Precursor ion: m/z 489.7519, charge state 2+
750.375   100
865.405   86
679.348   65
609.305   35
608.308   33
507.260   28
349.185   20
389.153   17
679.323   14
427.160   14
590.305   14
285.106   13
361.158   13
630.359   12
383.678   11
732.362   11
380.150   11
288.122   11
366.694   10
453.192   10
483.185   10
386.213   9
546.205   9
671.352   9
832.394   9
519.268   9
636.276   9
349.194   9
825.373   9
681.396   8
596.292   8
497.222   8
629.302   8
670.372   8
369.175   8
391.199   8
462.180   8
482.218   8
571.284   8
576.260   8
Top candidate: LDAATASMAK - high
Calculated mass: 977.4852 Da | Share of listed intensity explained: 52% | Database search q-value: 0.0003 | Protein match: Acyl-[acyl-carrier-protein] dehydrogenase MbtN (CCNA_00077, A0A0H3C2N9) | Location: 325-334
What each peak is:
349.194	y3+
366.694	y8-H2O++
507.260	y5+
590.305	y6-H2O+
608.308	y6+
679.348	y7+
732.362	y8-H2O+
750.375	y8+
832.394	b9+
865.405	y9+

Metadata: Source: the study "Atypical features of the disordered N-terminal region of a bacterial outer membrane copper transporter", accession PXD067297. Taxon: Caulobacter vibrioides NA1000. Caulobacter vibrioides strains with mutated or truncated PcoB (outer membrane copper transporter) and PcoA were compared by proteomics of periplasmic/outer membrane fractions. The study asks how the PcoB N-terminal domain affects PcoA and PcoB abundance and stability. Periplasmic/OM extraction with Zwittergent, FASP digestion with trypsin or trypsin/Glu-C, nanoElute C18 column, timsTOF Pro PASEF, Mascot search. Conditions of this sample: strain: NA1000; medium: PYE. Protein digestion was performed with trypsin. The measurements were made on timsTOF Pro.